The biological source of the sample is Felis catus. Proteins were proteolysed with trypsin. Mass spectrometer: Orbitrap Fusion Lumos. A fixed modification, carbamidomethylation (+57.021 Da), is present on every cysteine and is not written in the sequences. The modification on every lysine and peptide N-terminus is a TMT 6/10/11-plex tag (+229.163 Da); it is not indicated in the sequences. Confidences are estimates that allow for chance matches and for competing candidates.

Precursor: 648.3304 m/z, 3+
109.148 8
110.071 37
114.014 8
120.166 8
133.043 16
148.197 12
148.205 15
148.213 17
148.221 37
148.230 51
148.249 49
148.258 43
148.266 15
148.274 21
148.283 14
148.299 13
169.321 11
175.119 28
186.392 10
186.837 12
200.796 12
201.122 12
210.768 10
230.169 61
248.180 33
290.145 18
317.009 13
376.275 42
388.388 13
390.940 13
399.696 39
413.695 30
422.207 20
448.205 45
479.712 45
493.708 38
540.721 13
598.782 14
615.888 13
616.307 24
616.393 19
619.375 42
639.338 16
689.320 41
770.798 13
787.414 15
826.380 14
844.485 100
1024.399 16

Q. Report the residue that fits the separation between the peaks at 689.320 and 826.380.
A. The step is 137.060; histidine (H) has residue mass 137.059 and matches it.

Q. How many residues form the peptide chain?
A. 12 residues long.

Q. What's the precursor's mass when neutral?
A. 1941.969 Da, where the mass equals 3 times (m/z − 1.00728).

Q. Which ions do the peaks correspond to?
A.
- y(1) +K, 376.275
- y(3) +GW, 619.375
- y(5) +PQ, 844.485
- b(4), 689.320
- b(5) +H, 826.380
- b(5) 2+, 413.695
- b(6) 2+ +C, 493.708
- b(8) 2+ +IP, 598.782
- H immonium, 110.071
- C(cam) immonium, 133.043
- tag ion, 230.169

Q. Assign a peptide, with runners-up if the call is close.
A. CANNHCIPQGWK (prob. 99%)